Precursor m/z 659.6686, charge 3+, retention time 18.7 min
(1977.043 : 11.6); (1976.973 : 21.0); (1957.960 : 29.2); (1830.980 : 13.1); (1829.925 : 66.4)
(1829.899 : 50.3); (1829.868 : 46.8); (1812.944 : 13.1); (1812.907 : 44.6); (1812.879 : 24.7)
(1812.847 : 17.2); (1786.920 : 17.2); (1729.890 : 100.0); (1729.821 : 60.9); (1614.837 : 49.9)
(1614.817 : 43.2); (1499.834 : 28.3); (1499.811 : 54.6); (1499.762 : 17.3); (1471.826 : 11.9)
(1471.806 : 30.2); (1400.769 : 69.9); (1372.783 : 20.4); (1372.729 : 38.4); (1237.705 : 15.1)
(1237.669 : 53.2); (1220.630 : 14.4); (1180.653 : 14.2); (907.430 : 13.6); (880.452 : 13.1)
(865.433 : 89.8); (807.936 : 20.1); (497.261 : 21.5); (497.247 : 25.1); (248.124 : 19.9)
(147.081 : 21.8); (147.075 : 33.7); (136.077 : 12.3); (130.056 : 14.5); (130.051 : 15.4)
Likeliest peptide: PGRGEPRFIAVGYVDDTQ, probability 0.90
Mods: none; Chemical formula: C87H133N25O28; Precursor error: +4.4 ppm; Matched intensity: 54%; Bonds covered: 8 of 17; Protein match: HLA class I histocompatibility antigen, A alpha chain (HLA-A, P04439); Position in protein: 39-56; Organism: Homo sapiens; Order not fixed by the main ion series: P1-E5, P6-V11
Fragment assignments: y1-NH3 130.051, imm(Y) 136.077, y1 147.075, y2 248.124, b5 497.247, b9-NH3²⁺ 497.261, b15²⁺ 807.936, b16²⁺ 865.433, b8-NH3 880.452, b17-NH3²⁺ 907.430, b11 1180.653, b12-NH3 1220.630, b12 1237.669, b13 1400.769, b14 1499.811, b15 1614.837, b16 1729.890, b17-H2O 1812.907, prec 1976.973

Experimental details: The sample is from Homo sapiens. Peptides analyzed as is, no protease digest. These spectra were measured on TripleTOF 5600.